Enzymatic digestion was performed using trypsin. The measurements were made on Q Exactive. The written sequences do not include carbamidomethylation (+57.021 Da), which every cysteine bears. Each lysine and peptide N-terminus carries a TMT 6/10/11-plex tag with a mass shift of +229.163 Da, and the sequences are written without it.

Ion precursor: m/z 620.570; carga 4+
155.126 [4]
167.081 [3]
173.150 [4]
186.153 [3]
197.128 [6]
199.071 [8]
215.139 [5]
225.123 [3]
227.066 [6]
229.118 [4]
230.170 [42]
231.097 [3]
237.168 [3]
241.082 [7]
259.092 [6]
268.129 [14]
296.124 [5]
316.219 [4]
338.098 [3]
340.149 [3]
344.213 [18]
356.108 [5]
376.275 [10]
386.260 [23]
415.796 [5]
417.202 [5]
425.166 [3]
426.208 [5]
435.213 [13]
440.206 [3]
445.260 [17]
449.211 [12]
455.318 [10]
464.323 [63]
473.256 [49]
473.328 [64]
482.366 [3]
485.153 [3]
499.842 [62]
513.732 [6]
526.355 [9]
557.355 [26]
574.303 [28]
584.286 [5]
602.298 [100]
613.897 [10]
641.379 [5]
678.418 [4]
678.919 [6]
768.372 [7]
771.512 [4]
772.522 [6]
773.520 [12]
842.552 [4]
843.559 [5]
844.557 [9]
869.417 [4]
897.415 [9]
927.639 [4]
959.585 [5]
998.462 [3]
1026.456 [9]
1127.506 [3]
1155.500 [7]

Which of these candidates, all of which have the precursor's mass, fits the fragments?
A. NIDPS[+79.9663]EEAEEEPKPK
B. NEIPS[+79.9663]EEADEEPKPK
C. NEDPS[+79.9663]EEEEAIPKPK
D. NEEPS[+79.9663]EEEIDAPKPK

Candidate D, NEEPS[+79.9663]EEEIDAPKPK. Per candidate, the matched b and y ions number 7 for A, 8 for B, 8 for C and 13 for D.

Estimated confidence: secure
Interpreted peaks: 229.118 int ID | 230.170 whole tag | 231.097 int EE-CO | 237.168 y2^2+ | 241.082 int EE-H2O | 259.092 int EE | 316.219 a1 | 344.213 b1 | 376.275 y1 | 415.796 y3^2+ | 445.260 a2 | 455.318 y2-H2O | 464.323 y4^2+ | 473.256 b2 | 473.328 y2 | 499.842 y5^2+ | 526.355 int APK | 557.355 y6^2+ | 574.303 a3 | 584.286 b3-H2O | 602.298 b3 | 613.897 y7^2+ | 641.379 int DAPK | 678.418 y8^2+ | 678.919 y8^2+ iso1 | 768.372 b5-H3PO4 | 897.415 b6-H3PO4 | 927.639 y4 | 1026.456 b7-H3PO4 | 1155.500 b8-H3PO4